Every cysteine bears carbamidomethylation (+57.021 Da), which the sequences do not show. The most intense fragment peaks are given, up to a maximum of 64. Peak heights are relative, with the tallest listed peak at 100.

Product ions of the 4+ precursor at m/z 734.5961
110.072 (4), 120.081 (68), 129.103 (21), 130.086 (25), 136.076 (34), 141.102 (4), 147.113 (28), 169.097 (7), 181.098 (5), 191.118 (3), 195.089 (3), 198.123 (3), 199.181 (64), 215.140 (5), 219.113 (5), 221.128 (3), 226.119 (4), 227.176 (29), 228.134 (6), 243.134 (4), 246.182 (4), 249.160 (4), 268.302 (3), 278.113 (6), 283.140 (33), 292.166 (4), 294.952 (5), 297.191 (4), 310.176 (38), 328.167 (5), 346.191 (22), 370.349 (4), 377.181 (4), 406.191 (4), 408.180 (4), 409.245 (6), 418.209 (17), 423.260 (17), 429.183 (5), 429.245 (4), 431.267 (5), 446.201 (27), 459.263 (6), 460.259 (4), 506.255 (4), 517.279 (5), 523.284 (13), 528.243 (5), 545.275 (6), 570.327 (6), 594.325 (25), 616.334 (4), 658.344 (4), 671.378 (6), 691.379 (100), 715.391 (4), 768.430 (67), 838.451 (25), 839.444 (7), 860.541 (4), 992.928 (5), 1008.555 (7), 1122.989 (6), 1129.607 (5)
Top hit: M(+15.99)VDEGWWRGRCHGHFGLFPANYVK [fairly confident]
Molecular formula: C134H187N39O33S2; Theoretical neutral mass: 2934.3595 Da; Error: -1.4 ppm; Intensity explained: 55%; Protein match: Hematopoietic lineage cell-specific protein (HCLS1, P14317); Location: 460-483; Species: Homo sapiens; Observed mass: 2934.355 Da; Order not fixed by the main ion series: M1-F15
Peak identities: y1 at 147.113, y2 at 246.182, y3 at 409.245, y4 at 523.284, y5 at 594.325, y6 at 691.379, y6^2 at 346.191, y7 at 838.451, y9 at 1008.555, b16^2 at 992.928, y1-18 at 129.103, y1-17 at 130.086, a2 at 219.113, internal-PA-28 at 141.102, internal-PA at 169.097, internal-HG at 195.089, internal-NY at 278.113, internal-PAN at 283.140, internal-NYV at 377.181, internal-PANY at 446.201, internal-PANYV at 545.275, H immonium at 110.072, F immonium at 120.081, Y immonium at 136.076

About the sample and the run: organism=Homo sapiens. The technique used to fragment the peptides was HCD.